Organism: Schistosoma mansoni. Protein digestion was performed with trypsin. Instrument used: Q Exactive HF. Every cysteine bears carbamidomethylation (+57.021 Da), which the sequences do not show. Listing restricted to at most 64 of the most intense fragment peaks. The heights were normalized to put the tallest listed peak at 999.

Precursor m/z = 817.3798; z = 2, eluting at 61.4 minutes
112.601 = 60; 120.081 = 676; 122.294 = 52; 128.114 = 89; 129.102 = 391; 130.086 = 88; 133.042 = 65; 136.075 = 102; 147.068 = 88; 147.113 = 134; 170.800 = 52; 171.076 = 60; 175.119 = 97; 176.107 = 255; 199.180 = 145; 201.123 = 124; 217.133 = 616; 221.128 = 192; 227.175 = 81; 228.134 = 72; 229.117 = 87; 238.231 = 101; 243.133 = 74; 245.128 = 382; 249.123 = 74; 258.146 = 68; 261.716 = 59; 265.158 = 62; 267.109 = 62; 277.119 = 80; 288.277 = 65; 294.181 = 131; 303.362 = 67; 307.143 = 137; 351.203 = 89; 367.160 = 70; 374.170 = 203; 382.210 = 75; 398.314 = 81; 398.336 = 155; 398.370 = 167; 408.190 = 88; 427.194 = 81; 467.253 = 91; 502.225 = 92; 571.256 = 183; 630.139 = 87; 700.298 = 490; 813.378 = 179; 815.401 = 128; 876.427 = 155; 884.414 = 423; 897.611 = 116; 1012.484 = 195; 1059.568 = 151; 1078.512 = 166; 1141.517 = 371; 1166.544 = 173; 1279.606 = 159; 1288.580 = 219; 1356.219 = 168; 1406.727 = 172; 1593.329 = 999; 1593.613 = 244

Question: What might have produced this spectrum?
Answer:
#1 FTPFEQAIEYTCK, probability 0.99

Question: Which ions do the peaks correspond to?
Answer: 147.113 -> y1, 307.143 -> y2, 408.190 -> y3, 571.256 -> y4, 700.298 -> y5, 813.378 -> y6, 884.414 -> y7, 1012.484 -> y8, 1141.517 -> y9, 1288.580 -> y10, 249.123 -> b2, 129.102 -> y1-H2O, 130.086 -> y1-NH3, 221.128 -> a2, 374.170 -> internal PFE, 502.225 -> internal PFEQ, 120.081 -> immonium F, 133.042 -> immonium C(cam), 136.075 -> immonium Y

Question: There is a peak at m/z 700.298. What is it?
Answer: The annotation at m/z 700.298 is y5, which stands for the last 5 residues (EYTCK), charge 1+.

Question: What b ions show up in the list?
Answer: b2.

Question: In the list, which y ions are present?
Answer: y1, y2, y3, y4, y5, y6, y7, y8, y9 and y10.